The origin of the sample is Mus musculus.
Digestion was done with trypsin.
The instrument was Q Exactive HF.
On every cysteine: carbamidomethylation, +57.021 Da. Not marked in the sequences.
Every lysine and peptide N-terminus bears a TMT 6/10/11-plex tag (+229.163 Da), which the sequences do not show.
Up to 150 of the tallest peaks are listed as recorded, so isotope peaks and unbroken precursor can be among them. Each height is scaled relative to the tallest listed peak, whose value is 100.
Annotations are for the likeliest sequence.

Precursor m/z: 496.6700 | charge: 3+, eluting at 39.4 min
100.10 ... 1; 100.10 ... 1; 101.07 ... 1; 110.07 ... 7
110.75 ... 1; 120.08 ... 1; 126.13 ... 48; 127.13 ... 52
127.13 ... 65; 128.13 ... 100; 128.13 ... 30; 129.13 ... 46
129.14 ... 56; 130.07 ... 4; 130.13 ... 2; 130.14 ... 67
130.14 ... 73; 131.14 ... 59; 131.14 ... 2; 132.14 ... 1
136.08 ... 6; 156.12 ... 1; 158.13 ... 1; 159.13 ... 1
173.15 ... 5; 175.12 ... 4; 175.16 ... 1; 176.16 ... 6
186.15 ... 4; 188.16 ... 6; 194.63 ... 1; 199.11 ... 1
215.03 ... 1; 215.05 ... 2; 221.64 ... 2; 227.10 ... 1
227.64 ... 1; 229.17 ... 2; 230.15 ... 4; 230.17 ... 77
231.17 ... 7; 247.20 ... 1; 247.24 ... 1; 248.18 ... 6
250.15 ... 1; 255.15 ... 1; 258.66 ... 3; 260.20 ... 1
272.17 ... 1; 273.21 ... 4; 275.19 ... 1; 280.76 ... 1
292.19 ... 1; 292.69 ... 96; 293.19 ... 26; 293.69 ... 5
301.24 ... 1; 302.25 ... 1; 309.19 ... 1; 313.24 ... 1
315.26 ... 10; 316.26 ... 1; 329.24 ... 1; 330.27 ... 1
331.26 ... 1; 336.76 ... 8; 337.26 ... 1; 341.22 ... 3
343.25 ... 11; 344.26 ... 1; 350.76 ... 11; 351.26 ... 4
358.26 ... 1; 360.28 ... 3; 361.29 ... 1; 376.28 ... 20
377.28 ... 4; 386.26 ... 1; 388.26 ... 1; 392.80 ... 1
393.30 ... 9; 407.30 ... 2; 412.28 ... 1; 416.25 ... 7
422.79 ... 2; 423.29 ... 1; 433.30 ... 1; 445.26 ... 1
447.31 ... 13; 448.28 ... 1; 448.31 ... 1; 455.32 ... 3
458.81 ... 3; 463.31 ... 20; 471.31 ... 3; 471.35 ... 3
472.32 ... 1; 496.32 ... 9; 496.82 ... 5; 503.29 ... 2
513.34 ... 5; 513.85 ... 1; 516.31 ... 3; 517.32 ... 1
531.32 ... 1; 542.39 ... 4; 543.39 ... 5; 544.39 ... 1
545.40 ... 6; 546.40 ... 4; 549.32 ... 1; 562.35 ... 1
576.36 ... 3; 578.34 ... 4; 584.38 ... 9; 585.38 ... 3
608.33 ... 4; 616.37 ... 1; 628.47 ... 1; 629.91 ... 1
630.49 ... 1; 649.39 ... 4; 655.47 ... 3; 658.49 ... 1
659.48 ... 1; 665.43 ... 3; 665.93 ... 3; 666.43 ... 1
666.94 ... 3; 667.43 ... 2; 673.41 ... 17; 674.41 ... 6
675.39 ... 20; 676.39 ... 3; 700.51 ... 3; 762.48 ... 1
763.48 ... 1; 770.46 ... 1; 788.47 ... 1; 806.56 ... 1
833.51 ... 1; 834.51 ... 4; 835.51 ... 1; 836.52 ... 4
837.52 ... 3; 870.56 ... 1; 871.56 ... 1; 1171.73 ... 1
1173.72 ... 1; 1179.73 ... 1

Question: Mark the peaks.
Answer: reporter ion (128.13) | tag ion (230.17) | reporter ion (130.14) | reporter ion (130.14) | reporter ion (127.13) | reporter ion (131.14) | reporter ion (129.14) | reporter ion (127.13) | reporter ion (126.13) | reporter ion (129.13) | reporter ion (128.13) | y2 (463.31) | y1 (376.28) | y4 (675.39) | b4-NH3++ (447.31) | b2++ (350.76) | b1 (343.25) | a1 (315.26) | tag ion isotope (231.17) | b5++ (513.34) | b2++ isotope (351.26) | y3 (578.34) | y1 isotope (377.28) | b2 (700.51) | y4 isotope (676.39) | reporter ion (131.14) | reporter ion (130.13) | b3++ (407.30) | y5 (788.47) | a1 isotope (316.26) | b5++ isotope (513.85) | y5-H2O (770.46) | b1 isotope (344.26) | reporter ion isotope (132.14)

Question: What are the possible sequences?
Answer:
  LKIPDSK (confidence 90%)

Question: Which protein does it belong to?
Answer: U8 snoRNA-decapping enzyme (Nudt16, Q6P3D0), residues 189 to 195.